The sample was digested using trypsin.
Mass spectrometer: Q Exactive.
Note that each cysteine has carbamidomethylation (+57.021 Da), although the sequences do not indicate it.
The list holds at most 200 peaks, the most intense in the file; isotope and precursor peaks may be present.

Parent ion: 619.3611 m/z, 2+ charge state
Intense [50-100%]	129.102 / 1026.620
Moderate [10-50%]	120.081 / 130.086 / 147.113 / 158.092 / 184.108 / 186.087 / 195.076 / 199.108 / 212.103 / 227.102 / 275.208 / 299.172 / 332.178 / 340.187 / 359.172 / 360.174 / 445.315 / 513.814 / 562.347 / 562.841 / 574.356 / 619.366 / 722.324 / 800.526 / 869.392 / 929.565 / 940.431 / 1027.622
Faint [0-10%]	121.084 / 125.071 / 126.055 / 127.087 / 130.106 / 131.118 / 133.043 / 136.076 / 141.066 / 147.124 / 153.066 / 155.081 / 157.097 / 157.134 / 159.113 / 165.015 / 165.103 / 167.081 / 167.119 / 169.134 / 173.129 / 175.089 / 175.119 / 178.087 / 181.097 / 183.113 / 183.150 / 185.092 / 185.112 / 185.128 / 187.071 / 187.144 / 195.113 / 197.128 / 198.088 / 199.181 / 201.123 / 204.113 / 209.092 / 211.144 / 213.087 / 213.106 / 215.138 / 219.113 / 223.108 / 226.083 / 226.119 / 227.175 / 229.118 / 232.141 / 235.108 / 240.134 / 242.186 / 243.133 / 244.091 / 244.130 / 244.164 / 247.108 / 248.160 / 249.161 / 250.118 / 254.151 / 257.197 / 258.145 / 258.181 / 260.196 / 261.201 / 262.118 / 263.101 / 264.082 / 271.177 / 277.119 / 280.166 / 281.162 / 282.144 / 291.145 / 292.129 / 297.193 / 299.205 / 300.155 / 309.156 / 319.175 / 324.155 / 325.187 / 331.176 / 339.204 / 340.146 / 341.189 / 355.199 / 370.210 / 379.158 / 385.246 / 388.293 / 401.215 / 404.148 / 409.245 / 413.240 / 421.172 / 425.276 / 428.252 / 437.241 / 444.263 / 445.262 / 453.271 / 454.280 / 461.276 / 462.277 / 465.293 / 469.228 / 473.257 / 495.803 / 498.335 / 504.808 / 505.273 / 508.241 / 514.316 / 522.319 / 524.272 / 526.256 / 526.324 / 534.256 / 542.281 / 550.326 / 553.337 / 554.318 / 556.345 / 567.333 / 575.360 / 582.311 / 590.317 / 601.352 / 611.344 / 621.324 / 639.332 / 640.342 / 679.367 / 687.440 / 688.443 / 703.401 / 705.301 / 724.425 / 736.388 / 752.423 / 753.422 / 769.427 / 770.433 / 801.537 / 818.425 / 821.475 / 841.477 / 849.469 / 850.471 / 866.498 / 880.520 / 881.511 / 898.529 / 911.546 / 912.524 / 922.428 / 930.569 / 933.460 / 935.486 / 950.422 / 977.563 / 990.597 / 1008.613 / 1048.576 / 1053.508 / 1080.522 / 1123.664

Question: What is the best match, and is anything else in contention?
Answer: NPPELIEGLKK, probability 0.99

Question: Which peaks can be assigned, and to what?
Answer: [(129.102, "y1-H2O"), (130.086, "y1-NH3"), (130.106, "y1-H2O isotope"), (147.113, "y1"), (184.108, "a2"), (185.112, "a2 isotope"), (195.076, "b2-NH3"), (212.103, "b2"), (213.106, "b2 isotope"), (257.197, "y2-H2O"), (258.181, "y2-NH3"), (275.208, "y2"), (281.162, "a3"), (282.144, "int(IEG-H2O)"), (291.145, "b3-H2O"), (292.129, "b3-NH3"), (299.205, "int(GLK)"), (300.155, "int(IEG)"), (309.156, "b3"), (324.155, "int(PPE)"), (340.187, "int(PEL)"), (341.189, "int(PEL) isotope"), (388.293, "y3"), (413.240, "int(LIEG)"), (421.172, "b4-NH3"), (428.252, "int(EGLK)"), (437.241, "int(PPEL)"), (445.315, "y4"), (453.271, "int(PELI)"), (504.808, "y9-H2O++"), (513.814, "y9++"), (514.316, "y9++ isotope"), (534.256, "b5-NH3"), (550.326, "int(PPELI)"), (553.337, "y10-H2O++"), (556.345, "y5-H2O"), (574.356, "y5"), (575.360, "y5 isotope"), (582.311, "int(PELIE)"), (619.366, "precursor++"), (639.332, "int(PELIEG)"), (679.367, "int(PPELIE)"), (687.440, "y6"), (688.443, "y6 isotope"), (800.526, "y7"), (929.565, "y8"), (930.569, "y8 isotope"), (1008.613, "y9-H2O"), (1026.620, "y9"), (1027.622, "y9 isotope"), (1123.664, "y10")]